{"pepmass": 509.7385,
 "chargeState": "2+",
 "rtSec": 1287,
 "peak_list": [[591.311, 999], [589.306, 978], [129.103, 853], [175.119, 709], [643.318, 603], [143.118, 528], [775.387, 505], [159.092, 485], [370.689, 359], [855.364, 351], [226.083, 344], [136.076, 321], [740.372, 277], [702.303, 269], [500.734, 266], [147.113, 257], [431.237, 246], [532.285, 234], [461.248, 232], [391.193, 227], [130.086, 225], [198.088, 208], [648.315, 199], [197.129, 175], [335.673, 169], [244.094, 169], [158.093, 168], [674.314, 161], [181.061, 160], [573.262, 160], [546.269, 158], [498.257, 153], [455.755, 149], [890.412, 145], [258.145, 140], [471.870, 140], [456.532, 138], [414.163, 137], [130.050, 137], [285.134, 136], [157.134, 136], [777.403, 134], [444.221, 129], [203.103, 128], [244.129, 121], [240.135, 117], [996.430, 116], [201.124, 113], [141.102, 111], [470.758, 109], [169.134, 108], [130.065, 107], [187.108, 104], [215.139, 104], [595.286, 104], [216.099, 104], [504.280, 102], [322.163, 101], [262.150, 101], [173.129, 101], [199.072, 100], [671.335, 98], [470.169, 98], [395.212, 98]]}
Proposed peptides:
  QDWGATNAR, firm
Modified residues: none | Formula: C42H63N15O15 | Explained intensity: 31% | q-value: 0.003 | Protein's organism: Homo sapiens | Cleavage: one end was not made by the enzyme
Explained peaks: 175.119: y1 | 461.248: y4 | 532.285: y5 | 589.306: y6 | 775.387: y7 | 890.412: y8 | 244.094: b2 | 158.093: y1-17 | 444.221: y4-17 | 226.083: b2-18 | 470.169: b4-17 | 216.099: a2 | 500.734: precursor-18^2 | 159.092: imm W

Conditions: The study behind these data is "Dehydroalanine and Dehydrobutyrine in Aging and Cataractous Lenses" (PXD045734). Derived from Homo sapiens. Recorded for this sample: material: lens fiber cells; extract: urea-insoluble fraction. Enzymatic digestion was performed using trypsin. Instrument: Q Exactive; fragmentation: HCD.